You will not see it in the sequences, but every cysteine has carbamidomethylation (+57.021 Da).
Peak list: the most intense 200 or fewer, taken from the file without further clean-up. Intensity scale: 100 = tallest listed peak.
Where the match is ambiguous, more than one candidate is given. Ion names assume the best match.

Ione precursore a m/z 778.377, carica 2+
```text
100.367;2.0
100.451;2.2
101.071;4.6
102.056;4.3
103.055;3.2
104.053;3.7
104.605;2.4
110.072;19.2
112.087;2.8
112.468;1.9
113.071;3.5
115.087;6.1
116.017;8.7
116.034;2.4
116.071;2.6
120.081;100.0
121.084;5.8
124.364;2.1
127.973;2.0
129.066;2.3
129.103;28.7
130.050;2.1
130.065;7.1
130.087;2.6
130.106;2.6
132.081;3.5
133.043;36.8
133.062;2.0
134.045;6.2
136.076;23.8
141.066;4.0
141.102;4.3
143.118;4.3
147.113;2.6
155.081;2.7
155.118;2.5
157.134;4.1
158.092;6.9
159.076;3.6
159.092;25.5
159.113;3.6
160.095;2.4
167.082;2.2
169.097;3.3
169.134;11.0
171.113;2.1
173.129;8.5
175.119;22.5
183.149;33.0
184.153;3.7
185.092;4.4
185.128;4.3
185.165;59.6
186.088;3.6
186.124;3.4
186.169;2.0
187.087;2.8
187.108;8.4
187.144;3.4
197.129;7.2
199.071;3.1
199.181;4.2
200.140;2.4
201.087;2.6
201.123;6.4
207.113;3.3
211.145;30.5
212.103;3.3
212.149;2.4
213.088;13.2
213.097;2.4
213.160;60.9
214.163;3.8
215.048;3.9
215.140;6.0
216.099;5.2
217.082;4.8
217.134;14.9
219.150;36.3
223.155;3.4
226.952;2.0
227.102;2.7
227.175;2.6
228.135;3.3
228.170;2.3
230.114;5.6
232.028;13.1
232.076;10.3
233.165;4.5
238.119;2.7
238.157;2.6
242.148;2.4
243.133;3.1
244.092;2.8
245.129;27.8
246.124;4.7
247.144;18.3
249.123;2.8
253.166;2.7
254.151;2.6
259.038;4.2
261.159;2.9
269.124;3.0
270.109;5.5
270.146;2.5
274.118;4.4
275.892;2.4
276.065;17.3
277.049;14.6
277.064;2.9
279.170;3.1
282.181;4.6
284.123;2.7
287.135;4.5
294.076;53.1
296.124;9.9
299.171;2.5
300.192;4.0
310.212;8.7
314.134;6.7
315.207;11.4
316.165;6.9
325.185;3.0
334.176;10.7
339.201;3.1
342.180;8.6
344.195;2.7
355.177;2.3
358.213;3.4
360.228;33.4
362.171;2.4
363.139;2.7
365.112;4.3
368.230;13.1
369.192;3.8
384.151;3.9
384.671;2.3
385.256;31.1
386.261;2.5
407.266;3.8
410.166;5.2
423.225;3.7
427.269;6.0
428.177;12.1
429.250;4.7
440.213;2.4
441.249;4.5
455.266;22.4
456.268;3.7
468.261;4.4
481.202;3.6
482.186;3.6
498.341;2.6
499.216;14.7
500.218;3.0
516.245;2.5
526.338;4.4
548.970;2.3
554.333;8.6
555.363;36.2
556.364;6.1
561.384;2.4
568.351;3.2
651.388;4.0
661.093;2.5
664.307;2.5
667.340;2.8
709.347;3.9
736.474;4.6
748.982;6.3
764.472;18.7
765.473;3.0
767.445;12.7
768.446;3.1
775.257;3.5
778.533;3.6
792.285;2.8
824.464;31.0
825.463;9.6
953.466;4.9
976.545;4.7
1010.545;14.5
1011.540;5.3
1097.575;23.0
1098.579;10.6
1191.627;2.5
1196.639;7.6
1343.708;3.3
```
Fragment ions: 120.081 = imm. F, 294.076 = y2, 133.043 = imm. C(cam), 183.149 = a2, 211.145 = b2, 455.266 = int. PFPL, 764.472 = b7, 276.065 = y2-H2O, 499.216 = int. PDTNA, 428.177 = int. PDTN, 296.124 = int. PDT-H2O, 310.212 = b3, 554.333 = b5, 342.180 = int. PFP, 314.134 = int. PDT, 134.045 = y1, 121.084 = imm. F 13C, 976.545 = b9, 736.474 = a7, 287.135 = int. TNA, 441.249 = int. PVPF, 526.338 = a5, 365.112 = y3, 651.388 = b6, 407.266 = b4, 184.153 = a2 13C, 423.225 = int. PLPD, 456.268 = int. PFPL 13C, 775.257 = y7-NH3, 358.213 = int. FPL, 765.473 = b7 13C, 269.124 = int. TNA-H2O, 500.218 = int. PDTNA 13C, 792.285 = y7, 344.195 = int. VPF, 212.149 = b2 13C, 116.034 = y1-H2O
Best candidate: IPVPFPLPDTNACD - near certain, 99%
PTMs: only the fixed ones; Formula: C70H106N16O22S; Calculated mass: 1554.7388 Da; Matched intensity: 30%; Bond coverage: 10 of 13; Precursor neutral mass: 1554.739 Da

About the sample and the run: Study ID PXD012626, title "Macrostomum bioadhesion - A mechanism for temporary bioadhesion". Taxon: Macrostomum lignano. The sample: strain: DV1. The digestion used trypsin. Spectra were recorded on Q Exactive using HCD fragmentation.